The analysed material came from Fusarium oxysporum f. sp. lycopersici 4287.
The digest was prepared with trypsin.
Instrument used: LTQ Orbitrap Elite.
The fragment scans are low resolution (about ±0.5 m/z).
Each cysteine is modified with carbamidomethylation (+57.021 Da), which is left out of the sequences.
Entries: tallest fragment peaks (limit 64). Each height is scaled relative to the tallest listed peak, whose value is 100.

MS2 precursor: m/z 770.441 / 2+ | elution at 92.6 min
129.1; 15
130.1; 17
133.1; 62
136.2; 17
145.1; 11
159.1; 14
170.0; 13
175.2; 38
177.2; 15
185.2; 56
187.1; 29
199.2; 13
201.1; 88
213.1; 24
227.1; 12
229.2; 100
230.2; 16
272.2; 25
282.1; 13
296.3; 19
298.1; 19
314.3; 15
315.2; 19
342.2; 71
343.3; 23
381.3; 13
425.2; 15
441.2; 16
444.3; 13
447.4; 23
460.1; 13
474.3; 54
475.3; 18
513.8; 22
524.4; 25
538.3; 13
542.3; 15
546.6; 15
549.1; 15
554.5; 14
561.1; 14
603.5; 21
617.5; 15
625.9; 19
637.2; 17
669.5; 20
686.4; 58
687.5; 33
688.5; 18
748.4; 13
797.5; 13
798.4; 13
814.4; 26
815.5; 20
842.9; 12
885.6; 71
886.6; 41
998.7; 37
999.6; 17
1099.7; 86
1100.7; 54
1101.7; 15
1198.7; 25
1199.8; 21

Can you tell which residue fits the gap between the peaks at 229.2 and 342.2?
gap=113.0; residue=leucine or isoleucine (L/I); residue mass=113.1

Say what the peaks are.
* 175.2 = y1
* 201.1 = a2
* 229.2 = b2
* 314.3 = a3
* 342.2 = b3
* 441.2 = b4
* 474.3 = y4
* 475.3 = y4 M+1
* 524.4 = b5-H2O
* 542.3 = b5
* 686.4 = y6
* 687.5 = y6 M+1
* 797.5 = y7-NH3
* 814.4 = y7
* 885.6 = y8
* 886.6 = y8 M+1
* 998.7 = y9
* 999.6 = y9 M+1
* 1099.7 = y10
* 1100.7 = y10 M+1
* 1198.7 = y11
* 1199.8 = y11 M+1

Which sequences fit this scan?
DILVTIAQPDSIVR, high, 99%

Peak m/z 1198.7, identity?
mz=1198.7; ion=y11; description=the last 11 residues (VTIAQPDSIVR), charge 1+

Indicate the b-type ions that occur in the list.
b2, b3, b4 and b5.